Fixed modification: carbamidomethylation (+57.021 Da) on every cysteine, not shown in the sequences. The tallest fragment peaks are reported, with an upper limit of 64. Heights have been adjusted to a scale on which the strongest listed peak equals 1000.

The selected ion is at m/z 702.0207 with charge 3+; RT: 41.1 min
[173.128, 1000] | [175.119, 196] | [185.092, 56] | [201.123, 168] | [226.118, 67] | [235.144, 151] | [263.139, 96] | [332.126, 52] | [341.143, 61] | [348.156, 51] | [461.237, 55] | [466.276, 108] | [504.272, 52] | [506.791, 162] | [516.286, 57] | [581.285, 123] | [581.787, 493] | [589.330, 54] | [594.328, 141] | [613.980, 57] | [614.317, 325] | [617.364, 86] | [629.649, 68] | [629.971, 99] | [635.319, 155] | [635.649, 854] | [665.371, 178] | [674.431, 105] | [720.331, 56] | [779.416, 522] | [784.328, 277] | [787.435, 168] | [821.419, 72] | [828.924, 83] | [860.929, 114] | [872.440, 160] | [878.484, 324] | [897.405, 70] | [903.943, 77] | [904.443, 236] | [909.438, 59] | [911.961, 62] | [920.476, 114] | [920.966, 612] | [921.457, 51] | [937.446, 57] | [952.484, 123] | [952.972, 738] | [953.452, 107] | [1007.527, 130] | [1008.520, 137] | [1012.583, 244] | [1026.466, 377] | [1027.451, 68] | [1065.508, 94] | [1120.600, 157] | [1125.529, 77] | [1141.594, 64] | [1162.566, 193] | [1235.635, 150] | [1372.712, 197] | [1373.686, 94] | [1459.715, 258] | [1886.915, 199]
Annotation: 175.119 is y1 | 466.276 is y3 | 594.328 is y4 | 665.371 is y5 | 779.416 is y6 | 878.484 is y7 | 1007.527 is y8 | 504.272 is y8^2+ | 1120.600 is y9 | 1235.635 is y10 | 1372.712 is y11 | 1459.715 is y12 | 903.943 is y15^2+ | 952.484 is y16^2+ | 635.319 is y16^3+ | 201.123 is b2 | 1886.915 is y16-NH3 | 920.476 is y16-CH4SO^2+ | 1162.566 is b11-CH4SO | 173.128 is a2 | 332.126 is int(PSM(+15.99)) | 348.156 is int(SM(+15.99)L)
Best match: SLPSM(+15.99)LSHDLEVNAQYKR (prob. 99%)
Modifications: oxidation on M5 | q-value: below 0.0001 | Source protein: Rieske domain-containing protein (SMACR_07575, A0A8S8ZZE5) | Protein positions: 522-539 | Observed mass: 2103.040 Da

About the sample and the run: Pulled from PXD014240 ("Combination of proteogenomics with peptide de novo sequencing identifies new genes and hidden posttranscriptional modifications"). Material from Sordaria macrospora was analysed. Sample details: strain: R19027 (wild type); genotype: wild type; genome: PRJNA391581; material: mycelium; time: 7 days; medium: BMM liquid medium; method: trypsin digestion, pH 8. Protease: trypsin.